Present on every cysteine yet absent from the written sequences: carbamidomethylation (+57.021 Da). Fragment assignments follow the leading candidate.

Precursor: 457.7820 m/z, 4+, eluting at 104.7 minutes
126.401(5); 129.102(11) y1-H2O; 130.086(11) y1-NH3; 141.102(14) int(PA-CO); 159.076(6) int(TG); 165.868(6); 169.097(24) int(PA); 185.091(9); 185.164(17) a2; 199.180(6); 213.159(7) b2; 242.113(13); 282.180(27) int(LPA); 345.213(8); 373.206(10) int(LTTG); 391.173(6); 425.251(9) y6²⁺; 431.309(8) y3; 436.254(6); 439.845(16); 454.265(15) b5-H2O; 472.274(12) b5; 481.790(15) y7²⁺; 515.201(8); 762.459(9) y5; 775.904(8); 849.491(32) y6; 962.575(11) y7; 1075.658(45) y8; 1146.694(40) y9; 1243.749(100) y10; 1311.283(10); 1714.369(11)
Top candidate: VLTTGLPALISW[Dioxidation]IKRK (0.85)
Molecular formula: C85H146N22O22
Theoretical neutral mass: 1827.0982 Da
Mass error: +0.4 ppm
Share of listed intensity explained: 79%
Backbone bonds with an ion: 9 of 15
Protein's organism: Apis mellifera
Order not shown by the fragments: V1-L2, T3-G5, W12-I13, K14-K16

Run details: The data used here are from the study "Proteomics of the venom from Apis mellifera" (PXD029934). The material is from Apis mellifera. Proteo-transcriptomic and comparative genomic study of the origin of bee venom genes across hymenopteran genomes. This dataset holds a single shotgun proteomics run of crude honeybee venom used to validate transcriptome-predicted venom proteins. Recorded for this sample: material: crude venom. The digest was prepared with trypsin. Measurements were performed with Q Exactive HF-X as the instrument.